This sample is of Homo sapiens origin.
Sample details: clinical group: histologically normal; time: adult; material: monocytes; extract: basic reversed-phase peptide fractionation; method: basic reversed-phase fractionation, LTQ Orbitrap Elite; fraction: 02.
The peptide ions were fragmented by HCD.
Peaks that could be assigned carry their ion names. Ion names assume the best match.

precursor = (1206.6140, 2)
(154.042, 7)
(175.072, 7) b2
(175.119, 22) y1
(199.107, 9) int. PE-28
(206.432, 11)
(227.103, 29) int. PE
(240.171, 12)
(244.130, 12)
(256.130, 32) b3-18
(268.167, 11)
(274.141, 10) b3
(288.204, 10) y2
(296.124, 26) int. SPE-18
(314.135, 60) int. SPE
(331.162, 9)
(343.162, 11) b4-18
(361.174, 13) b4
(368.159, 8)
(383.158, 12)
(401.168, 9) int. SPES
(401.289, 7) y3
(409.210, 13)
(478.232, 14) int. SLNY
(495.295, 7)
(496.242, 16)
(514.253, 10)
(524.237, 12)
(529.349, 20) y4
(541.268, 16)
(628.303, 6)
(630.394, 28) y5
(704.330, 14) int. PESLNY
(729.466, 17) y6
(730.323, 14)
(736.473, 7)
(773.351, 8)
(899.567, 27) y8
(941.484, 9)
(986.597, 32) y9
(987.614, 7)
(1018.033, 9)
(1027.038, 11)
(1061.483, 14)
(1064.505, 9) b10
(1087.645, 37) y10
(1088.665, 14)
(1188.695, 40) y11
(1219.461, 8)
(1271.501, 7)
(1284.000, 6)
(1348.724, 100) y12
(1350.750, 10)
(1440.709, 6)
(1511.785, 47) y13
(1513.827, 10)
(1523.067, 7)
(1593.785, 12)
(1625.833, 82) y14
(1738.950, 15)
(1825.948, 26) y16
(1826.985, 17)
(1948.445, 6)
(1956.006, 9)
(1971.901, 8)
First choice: SSVSPESLNYC[+57.0215]TTSGLVTQLLR
ID confidence: high, 99%
Modifications: carbamidomethylation on C11
Precursor error: +5.5 ppm
Cleavages seen: 17 of 21
Source protein: 26S proteasome non-ATPase regulatory subunit 5 (PSMD5, Q16401)
Residues: 193-214
Taxon: Homo sapiens
Precursor neutral mass: 2411.213 Da
Order not fixed by the main ion series: P5-E6, S7-L8, G15-L16